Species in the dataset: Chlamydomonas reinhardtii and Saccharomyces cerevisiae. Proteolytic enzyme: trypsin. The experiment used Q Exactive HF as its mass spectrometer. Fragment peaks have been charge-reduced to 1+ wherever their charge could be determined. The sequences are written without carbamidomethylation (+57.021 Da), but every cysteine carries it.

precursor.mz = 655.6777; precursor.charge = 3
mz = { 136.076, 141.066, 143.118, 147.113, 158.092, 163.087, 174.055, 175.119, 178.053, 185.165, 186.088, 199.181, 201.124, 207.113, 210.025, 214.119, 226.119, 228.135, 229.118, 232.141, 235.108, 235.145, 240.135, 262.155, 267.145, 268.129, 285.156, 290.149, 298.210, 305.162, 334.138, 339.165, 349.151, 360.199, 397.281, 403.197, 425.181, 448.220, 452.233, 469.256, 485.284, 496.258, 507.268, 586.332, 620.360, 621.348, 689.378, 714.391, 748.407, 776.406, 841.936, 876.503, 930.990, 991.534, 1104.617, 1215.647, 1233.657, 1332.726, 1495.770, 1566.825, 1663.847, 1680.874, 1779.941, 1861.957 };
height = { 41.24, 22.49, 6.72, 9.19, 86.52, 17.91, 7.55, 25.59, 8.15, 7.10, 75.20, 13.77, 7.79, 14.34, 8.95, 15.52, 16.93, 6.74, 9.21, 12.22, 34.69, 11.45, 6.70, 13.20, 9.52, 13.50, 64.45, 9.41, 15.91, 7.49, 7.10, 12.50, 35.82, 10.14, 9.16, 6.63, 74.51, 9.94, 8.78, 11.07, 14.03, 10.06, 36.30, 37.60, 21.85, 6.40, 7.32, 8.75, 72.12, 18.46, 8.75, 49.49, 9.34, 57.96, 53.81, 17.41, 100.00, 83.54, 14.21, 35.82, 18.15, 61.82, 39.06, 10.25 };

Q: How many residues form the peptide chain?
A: 17 residues.

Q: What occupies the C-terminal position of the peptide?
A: Arginine [R].

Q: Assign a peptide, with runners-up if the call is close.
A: NAVNAYVELDKQIFQGR [0.99]

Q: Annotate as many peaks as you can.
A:
136.076 → Y immonium
158.092 → a2
175.119 → y1
186.088 → b2
201.124 → internal VE-CO
207.113 → internal AY-CO
214.119 → internal VN
229.118 → internal VE
232.141 → y2
235.108 → internal AY
267.145 → b3-H2O
268.129 → b3-NH3
285.156 → b3
349.151 → internal NAY
360.199 → y3
448.220 → internal VNAY
507.268 → y4
748.407 → y6
876.503 → y7
991.534 → y8
1104.617 → y9
1215.647 → y10-H2O
1233.657 → y10
1332.726 → y11
1566.825 → y13
1663.847 → y14-NH3
1680.874 → y14
1779.941 → y15

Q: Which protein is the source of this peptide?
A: Multiple RNA-binding domain-containing protein 1 (MRD1, Q06106, Saccharomyces cerevisiae), residues 398 to 414.